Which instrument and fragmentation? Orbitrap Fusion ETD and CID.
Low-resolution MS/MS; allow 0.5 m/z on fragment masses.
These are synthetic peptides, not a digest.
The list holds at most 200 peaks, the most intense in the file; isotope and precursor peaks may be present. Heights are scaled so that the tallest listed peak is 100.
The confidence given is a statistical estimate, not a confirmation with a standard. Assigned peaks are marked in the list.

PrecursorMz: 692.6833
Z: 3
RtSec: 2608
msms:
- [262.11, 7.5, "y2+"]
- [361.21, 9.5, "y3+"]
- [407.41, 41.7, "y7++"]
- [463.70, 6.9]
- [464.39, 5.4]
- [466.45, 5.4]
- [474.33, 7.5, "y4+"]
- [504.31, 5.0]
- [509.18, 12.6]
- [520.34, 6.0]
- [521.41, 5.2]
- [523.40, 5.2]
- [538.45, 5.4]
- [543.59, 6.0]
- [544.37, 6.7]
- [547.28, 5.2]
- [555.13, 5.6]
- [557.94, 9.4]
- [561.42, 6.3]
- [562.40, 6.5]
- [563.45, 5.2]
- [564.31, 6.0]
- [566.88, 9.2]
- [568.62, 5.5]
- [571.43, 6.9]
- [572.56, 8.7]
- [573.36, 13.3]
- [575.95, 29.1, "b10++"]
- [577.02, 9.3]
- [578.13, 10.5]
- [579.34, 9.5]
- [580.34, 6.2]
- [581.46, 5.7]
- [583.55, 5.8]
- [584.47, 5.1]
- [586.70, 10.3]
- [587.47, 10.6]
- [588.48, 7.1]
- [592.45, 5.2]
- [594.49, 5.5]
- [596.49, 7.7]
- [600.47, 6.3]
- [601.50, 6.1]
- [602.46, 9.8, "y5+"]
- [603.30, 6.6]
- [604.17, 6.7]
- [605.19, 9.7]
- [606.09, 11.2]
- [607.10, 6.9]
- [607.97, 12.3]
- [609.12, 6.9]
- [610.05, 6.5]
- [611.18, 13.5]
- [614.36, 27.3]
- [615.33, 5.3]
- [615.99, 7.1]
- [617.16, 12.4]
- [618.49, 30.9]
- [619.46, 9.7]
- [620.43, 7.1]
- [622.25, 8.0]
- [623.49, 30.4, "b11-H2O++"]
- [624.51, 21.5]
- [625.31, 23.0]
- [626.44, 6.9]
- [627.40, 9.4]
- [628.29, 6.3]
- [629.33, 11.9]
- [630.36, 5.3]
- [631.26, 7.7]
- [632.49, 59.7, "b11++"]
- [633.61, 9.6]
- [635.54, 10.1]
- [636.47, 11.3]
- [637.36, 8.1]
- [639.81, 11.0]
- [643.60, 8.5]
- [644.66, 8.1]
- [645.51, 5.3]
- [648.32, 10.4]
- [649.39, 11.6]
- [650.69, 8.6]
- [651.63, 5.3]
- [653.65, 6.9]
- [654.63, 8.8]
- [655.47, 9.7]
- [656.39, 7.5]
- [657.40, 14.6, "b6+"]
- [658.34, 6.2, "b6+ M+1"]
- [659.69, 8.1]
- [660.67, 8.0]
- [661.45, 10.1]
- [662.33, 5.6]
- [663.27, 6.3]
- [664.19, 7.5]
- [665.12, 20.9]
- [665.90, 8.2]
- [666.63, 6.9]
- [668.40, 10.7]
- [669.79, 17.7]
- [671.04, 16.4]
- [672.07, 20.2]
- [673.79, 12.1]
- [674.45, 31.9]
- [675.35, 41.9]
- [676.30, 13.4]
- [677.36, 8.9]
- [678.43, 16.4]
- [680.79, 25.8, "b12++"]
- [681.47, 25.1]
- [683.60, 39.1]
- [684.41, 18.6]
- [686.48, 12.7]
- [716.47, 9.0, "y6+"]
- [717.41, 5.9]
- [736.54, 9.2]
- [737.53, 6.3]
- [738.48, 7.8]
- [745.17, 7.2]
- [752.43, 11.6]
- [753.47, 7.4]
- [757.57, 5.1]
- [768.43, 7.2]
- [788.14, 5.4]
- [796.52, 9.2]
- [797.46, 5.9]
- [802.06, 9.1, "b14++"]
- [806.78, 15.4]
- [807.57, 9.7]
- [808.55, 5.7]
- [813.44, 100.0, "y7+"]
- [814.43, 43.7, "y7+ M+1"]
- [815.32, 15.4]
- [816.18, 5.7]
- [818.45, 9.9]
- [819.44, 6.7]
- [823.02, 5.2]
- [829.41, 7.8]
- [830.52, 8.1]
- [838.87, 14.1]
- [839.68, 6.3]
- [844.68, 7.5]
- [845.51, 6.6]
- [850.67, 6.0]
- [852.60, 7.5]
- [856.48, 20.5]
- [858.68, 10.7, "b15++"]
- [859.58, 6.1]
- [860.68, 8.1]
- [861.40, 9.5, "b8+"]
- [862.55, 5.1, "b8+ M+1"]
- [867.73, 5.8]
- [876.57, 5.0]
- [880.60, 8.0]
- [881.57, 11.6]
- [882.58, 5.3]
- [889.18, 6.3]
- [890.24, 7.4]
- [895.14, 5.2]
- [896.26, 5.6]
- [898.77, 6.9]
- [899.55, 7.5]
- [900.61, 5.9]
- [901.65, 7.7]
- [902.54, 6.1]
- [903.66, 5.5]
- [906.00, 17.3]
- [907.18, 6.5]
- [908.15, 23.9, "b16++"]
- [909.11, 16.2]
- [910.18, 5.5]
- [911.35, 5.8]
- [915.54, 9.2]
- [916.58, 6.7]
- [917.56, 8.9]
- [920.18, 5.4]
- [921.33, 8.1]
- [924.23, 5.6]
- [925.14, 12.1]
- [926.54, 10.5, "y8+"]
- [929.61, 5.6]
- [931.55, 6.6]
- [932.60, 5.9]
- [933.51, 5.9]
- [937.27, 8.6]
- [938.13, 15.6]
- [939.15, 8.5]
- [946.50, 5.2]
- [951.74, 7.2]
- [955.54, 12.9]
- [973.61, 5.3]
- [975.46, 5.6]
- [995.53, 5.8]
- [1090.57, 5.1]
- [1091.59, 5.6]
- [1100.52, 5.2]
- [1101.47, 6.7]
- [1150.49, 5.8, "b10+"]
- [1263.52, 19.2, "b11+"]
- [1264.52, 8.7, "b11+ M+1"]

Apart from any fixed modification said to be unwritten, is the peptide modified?
Yep: carbamidomethylation on C10.

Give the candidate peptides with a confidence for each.
TTIGHFGFEC[Carbamidomethyl]LPNQLVSR (confidence 0.99)

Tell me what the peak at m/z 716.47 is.
The peak at m/z 716.47 comes from y6+, that is, the last 6 residues (NQLVSR), charge 1+.

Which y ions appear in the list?
y2, y3, y4, y5, y6, y7 and y8.